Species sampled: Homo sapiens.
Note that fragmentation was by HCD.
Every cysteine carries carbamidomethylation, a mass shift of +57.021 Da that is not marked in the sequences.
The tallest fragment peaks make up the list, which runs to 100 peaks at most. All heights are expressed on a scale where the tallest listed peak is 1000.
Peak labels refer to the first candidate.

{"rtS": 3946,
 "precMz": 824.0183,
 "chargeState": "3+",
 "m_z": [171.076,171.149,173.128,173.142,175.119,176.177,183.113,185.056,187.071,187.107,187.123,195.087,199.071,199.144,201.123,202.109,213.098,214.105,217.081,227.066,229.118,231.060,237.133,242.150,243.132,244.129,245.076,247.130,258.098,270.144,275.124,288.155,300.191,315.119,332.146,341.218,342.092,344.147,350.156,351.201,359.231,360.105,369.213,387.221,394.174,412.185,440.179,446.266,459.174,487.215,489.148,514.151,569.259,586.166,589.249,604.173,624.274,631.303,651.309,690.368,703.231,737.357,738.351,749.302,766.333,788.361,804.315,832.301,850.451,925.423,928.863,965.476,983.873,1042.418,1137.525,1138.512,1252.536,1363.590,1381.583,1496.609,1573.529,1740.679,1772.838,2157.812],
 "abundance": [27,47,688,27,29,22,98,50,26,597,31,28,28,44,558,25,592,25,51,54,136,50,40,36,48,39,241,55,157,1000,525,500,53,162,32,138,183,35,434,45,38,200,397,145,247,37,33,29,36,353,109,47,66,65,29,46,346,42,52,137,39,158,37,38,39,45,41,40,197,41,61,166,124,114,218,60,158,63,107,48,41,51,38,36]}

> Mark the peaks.
270.144 = b3-H2O | 173.128 = internal-VT-CO | 187.107 = b2 | 213.098 = y2 | 201.123 = internal-VT | 275.124 = internal-HH | 288.155 = b3 | 350.156 = y3 | 369.213 = b4-H2O | 487.215 = y4 | 624.274 = y5 | 245.076 = internal-ED | 1137.525 = y10 | 360.105 = internal-EDD | 342.092 = internal-EDD-H2O | 965.476 = y8 | 1252.536 = y11 | 737.357 = y6 | 387.221 = b4 | 229.118 = internal-VE | 983.873 = y17-H2O(2+) | 1042.418 = y18(2+) | 489.148 = internal-EDDE | 1381.583 = y12 | 183.113 = internal-VT-H2O | 569.259 = y10(2+) | 247.130 = internal-HH-CO | 227.066 = internal-ED-H2O | 300.191 = internal-VTV | 1740.679 = y15 | 217.081 = internal-ED-CO | 231.060 = internal-DD | 1496.609 = y13 | 171.149 = internal-VV-CO | 199.144 = internal-VV | 359.231 = a4 | 412.185 = internal-HHH | 459.174 = internal-VEDD | 344.147 = internal-VED | 332.146 = y3-H2O | 195.087 = y2-H2O

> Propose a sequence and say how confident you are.
SVTVVEDDEDEDGDDLLHHHHG
Estimated confidence: 0.99

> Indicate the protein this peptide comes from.
Prelamin-A/C (LMNA, P02545), residues 546 to 567.

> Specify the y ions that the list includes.
y2, y3, y4, y5, y6, y8, y10, y11, y12, y13, y15 and y18.